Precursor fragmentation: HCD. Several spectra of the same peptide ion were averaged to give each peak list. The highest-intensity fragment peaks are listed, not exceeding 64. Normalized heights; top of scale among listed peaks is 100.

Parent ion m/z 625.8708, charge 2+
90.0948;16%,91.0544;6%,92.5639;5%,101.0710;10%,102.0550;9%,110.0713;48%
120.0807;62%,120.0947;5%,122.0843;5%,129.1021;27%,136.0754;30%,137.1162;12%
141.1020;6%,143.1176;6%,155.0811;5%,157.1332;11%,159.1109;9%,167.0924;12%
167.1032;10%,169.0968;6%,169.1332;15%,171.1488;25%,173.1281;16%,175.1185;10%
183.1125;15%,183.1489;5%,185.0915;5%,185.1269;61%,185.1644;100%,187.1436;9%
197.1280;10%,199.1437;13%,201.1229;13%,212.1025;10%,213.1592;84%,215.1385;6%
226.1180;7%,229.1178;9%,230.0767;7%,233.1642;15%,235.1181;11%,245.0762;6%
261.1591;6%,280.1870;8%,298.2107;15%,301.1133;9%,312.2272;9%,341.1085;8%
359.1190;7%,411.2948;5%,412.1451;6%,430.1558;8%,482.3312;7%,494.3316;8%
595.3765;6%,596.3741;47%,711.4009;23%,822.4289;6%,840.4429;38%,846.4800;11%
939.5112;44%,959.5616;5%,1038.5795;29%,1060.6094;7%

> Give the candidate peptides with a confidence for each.
VLVVEDNALLR[Label:13C(6)15N(4)]
P(correct): 0.99

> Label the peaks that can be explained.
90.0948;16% n/a,91.0544;6% n/a,92.5639;5% n/a,101.0710;10% n/a,102.0550;9% E immonium,110.0713;48% n/a
120.0807;62% n/a,120.0947;5% n/a,122.0843;5% n/a,129.1021;27% n/a,136.0754;30% n/a,137.1162;12% n/a
141.1020;6% n/a,143.1176;6% n/a,155.0811;5% n/a,157.1332;11% n/a,159.1109;9% n/a,167.0924;12% n/a
167.1032;10% n/a,169.0968;6% n/a,169.1332;15% n/a,171.1488;25% VV-CO internal,173.1281;16% n/a,175.1185;10% n/a
183.1125;15% n/a,183.1489;5% n/a,185.0915;5% n/a,185.1269;61% y(1),185.1644;100% a(2),187.1436;9% n/a
197.1280;10% n/a,199.1437;13% VV internal,201.1229;13% VE-CO internal,212.1025;10% n/a,213.1592;84% b(2),215.1385;6% n/a
226.1180;7% n/a,229.1178;9% VE internal,230.0767;7% DN internal,233.1642;15% n/a,235.1181;11% n/a,245.0762;6% ED internal
261.1591;6% n/a,280.1870;8% n/a,298.2107;15% y(2),301.1133;9% DNA internal,312.2272;9% b(3),341.1085;8% EDN-H2O internal
359.1190;7% EDN internal,411.2948;5% b(4),412.1451;6% n/a,430.1558;8% EDNA internal,482.3312;7% y(4),494.3316;8% n/a
595.3765;6% n/a,596.3741;47% y(5),711.4009;23% y(6),822.4289;6% b(8)-H2O,840.4429;38% b(8),846.4800;11% n/a
939.5112;44% y(8),959.5616;5% n/a,1038.5795;29% y(9),1060.6094;7% n/a

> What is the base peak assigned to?
At m/z 185.1644 the ion is a(2), which denotes the first 2 residues (VL), charge 1+, minus CO.